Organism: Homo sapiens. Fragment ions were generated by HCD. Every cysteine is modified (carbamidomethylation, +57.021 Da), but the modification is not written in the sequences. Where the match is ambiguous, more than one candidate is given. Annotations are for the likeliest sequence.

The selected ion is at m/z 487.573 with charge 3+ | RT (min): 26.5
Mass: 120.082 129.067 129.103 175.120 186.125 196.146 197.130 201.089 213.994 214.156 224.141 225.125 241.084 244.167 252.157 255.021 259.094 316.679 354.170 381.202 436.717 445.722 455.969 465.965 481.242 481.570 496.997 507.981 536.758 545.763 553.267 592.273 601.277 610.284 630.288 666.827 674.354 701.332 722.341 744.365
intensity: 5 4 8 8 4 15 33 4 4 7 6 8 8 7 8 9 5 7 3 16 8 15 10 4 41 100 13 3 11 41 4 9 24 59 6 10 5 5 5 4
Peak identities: 381.20: y(6) 2+; 445.72: y(7) 2+; 481.24: y(8) 2+; 545.76: y(9) 2+; 610.28: y(10) 2+; 666.83: y(11) 2+; 129.10: y(1)-H2O; 744.37: y(6)-NH3; 436.72: y(7)-H2O 2+; 536.76: y(9)-H2O 2+; 601.28: y(10)-H2O 2+; 224.14: b(2)-H2O; 225.13: b(2)-NH3; 354.17: b(3)-NH3; 553.27: b(5)-H2O; 214.16: a(2); 481.57: precursor-H2O 3+; 201.09: internal EA; 241.08: internal EE-H2O; 259.09: internal EE; 120.08: Imm-F
Best hit: QLEEAQ[Deamidated]SKFHDK
How sure: confident
Modifications: deamidation on Q6 | Elemental formula: C63H97N17O23 | Theoretical neutral mass: 1459.6943 Da | Matched intensity: 71% | Bonds covered: 6 of 11 | Neutral mass: 1459.697 Da